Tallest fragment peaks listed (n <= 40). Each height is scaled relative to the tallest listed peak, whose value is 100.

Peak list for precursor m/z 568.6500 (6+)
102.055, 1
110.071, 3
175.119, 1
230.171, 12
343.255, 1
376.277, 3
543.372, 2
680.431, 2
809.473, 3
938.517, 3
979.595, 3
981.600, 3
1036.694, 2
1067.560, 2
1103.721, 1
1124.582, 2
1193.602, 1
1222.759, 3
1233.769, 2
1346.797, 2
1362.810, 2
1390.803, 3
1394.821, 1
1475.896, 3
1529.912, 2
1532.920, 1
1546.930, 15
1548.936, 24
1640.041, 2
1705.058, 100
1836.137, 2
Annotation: {"y1": 376.277, "y5": 1036.694, "y7": 1222.759, "y10": 1836.137, "b1": 343.255, "b3": 543.372, "b4": 680.431, "b5": 809.473, "b6": 938.517, "b7": 1067.560, "b8": 1124.582, "b9-H2O": 1193.602, "E immonium": 102.055, "H immonium": 110.071, "tag ion": 230.171}
Candidate peptides:
1. (tmt)-LSLHEEEGSSGSEQK(tmt)QGEGFK(tmt)VK(tmt) (confidence 90%)
Modifications: a TMT 6/10/11-plex tag on the N-terminus, a TMT 6/10/11-plex tag on K15, a TMT 6/10/11-plex tag on K21 and a TMT 6/10/11-plex tag on K23 | Bonds covered: 11 of 22 | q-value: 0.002 | Protein match: Ankyrin-3 (ANK3, Q12955) | Location: 4341-4363 | Taxon: Homo sapiens | Precursor neutral mass: 3405.856 Da | Residues the ladder does not order: S2-L3, S9-E13, Q14-Q16, G17-E18, G19-V22

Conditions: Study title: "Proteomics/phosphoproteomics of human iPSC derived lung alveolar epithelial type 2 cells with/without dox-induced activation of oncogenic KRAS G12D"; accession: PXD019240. The sample was sourced from Homo sapiens. Recorded for this sample: strain: iPSC line with NKX2-1 GFP and SFTPC tdTomato reporters; material: iPSC-derived alveolar epithelial type 2 cells; genotype: doxycycline-inducible KRAS G12D in AAVS1; extract: whole proteome; tmt mix: doxycycline vs vehicle. Digestion was done with trypsin. Measurements were performed with Q Exactive HF-X as the instrument. Multiply charged fragments may be listed at their singly charged m/z, since the data were charge-deconvoluted.